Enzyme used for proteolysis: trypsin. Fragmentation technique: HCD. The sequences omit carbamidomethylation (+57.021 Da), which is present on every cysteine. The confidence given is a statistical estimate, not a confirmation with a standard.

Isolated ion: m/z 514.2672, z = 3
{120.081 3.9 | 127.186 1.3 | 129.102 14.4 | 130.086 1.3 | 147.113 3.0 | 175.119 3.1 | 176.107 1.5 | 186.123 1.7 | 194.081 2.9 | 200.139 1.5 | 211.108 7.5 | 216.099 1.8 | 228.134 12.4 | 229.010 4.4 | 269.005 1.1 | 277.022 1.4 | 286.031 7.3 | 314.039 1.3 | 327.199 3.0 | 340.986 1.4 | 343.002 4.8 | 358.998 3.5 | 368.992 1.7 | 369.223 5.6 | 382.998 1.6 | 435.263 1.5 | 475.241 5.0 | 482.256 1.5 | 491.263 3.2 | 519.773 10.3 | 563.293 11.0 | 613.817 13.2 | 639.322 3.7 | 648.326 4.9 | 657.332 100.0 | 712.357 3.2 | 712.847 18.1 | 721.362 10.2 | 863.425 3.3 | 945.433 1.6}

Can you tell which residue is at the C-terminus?
Arginine, R.

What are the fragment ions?
y1 175.119, y3 369.223, y5++ 327.199, y8++ 491.263, y9++ 519.773, y10++ 563.293, y11++ 613.817, y12++ 657.332, y13++ 721.362, b2 228.134, y8-H2O++ 482.256, y12-H2O++ 648.326, y13-H2O++ 712.357, y13-NH3++ 712.847, b2-NH3 211.108, a2 200.139, internal QS 216.099

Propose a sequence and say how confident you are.
VQSTSGAQEQRPPR
ID confidence: confident, 99%

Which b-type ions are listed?
b2.

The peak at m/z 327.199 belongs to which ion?
m/z 327.199 is assigned as y5++, that is, the last 5 residues (QRPPR), charge 2+.